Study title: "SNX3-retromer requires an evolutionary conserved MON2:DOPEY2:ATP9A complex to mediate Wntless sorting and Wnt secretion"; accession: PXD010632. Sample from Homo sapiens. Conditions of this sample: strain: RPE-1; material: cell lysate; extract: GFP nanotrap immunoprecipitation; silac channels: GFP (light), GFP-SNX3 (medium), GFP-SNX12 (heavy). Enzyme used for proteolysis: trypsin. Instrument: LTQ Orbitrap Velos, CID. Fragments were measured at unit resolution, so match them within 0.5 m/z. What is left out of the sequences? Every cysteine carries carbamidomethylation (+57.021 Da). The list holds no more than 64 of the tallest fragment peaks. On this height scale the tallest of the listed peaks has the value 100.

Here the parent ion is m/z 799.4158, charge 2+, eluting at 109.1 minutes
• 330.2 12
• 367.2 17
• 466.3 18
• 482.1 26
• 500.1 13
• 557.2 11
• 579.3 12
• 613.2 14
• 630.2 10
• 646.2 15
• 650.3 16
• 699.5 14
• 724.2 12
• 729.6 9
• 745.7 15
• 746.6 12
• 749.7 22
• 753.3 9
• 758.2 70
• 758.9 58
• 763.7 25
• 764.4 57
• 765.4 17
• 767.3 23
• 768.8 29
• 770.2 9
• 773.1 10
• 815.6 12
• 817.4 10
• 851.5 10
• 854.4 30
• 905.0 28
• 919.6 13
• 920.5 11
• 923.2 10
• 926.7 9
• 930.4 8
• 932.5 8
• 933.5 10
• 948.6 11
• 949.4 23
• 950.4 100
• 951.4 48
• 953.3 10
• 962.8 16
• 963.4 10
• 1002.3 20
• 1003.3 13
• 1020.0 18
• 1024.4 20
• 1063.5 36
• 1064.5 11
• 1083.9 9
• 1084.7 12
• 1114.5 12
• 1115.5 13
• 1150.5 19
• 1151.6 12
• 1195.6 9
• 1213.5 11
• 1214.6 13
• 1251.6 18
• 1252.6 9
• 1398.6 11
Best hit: QAM(ox)TSIWNALVTDK(+4) 99%
Modifications: oxidation on M3 and a SILAC label on K14; Calculated monoisotopic mass: 1596.8120 Da; Error: +3.2 ppm; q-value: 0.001; Measured neutral mass: 1596.817 Da
Peak annotations: 367.2 [y3], 466.3 [y4], 579.3 [y5], 630.2 [b6-H2O], 650.3 [y6], 764.4 [y7], 765.4 [y7 isotope], 930.4 [b8-H2O], 933.5 [y8-NH3], 950.4 [y8], 951.4 [y8 isotope], 1002.3 [b9-NH3], 1003.3 [b9-NH3 isotope], 1063.5 [y9], 1064.5 [y9 isotope], 1114.5 [b10-H2O], 1115.5 [b10-NH3], 1150.5 [y10], 1151.6 [y10 isotope], 1213.5 [b11-H2O], 1214.6 [b11-NH3], 1251.6 [y11], 1252.6 [y11 isotope], 1398.6 [y12]